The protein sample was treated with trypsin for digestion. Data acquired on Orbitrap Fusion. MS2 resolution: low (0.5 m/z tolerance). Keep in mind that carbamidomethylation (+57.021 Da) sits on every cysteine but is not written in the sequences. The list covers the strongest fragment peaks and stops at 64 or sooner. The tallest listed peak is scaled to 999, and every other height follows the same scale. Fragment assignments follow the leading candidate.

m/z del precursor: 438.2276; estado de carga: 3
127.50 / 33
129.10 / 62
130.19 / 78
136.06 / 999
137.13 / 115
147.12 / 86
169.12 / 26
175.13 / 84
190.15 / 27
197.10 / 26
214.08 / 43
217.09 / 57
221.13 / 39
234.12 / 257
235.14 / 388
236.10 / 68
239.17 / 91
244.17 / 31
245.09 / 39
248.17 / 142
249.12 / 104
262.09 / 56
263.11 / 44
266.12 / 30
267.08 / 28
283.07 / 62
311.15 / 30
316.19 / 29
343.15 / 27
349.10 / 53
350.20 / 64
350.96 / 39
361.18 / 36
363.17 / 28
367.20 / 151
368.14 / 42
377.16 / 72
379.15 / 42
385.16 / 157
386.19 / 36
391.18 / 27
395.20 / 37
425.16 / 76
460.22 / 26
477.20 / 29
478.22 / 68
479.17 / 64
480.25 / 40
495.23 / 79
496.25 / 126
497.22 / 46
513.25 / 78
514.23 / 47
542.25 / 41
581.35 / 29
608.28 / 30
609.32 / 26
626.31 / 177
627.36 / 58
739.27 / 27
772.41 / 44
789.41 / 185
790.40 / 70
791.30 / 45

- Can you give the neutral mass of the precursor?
  Evaluating 3 × (m/z − 1.00728) gives 1311.661 Da.

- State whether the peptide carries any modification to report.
  No, none.

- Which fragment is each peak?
  147.12 y1 +K; 248.17 y2 +T; 385.16 y3 +H; 513.25 y4 +Q; 626.31 y5 +I; 789.41 y6 +Y; 395.20 y6(2+); 377.16 b3 +YVN; 129.10 y1-18; 367.20 y3-18; 495.23 y4-18; 245.09 b2-18; 235.14 a2; 496.25 y4-17 or a4; 136.06 Y immonium; 627.36 y5+i; 790.40 y6+i

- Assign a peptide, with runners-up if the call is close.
  YVNFYIQHTK [0.99]

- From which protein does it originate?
  Methyltransferase FkbM family (Tery_1251, Q116H8), residues 406 to 415.

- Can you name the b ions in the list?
  b3.

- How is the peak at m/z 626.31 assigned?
  The m/z 626.31 peak is y5, meaning the last 5 residues (IQHTK), charge 1+.

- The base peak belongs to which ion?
  You are looking at Y immonium at m/z 136.06, which corresponds to the immonium ion of tyrosine.